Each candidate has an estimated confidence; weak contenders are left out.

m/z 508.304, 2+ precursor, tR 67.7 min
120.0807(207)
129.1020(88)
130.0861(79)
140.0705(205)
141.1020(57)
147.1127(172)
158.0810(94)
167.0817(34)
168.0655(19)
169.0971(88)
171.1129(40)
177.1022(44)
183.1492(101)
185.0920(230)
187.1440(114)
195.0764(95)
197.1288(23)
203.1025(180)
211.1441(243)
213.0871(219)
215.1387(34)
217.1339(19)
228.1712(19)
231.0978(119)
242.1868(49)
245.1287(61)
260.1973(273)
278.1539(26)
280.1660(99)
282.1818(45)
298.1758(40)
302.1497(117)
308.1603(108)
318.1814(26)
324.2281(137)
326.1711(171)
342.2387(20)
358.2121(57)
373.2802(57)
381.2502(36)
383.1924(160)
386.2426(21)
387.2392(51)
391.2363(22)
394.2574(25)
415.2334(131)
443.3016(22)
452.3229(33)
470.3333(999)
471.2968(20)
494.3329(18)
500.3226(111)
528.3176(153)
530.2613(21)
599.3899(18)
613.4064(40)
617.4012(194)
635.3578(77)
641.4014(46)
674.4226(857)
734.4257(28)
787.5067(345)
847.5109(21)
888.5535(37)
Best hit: PAIVPFIMK
Confidence in the match: moderate, 80%
Lower-ranked matches: none
Fragment ions:
147.1127: y1 +K
278.1539: y2 +M
391.2363: y3 +I
635.3578: y5 +PF
318.1814: y5^2
734.4257: y6 +V
847.5109: y7 +I
169.0971: b2 +PA
282.1818: b3 +I
381.2502: b4 +V
129.1020: y1-H2O
130.0861: y1-NH3
141.1020: a2
120.0807: imm F

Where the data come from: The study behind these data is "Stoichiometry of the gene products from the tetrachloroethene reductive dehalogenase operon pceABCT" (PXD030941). Organism of origin: Dehalobacter restrictus. Protein digestion was performed with trypsin. Tandem mass spectra were obtained on Orbitrap Exploris 480 by means of HCD fragmentation.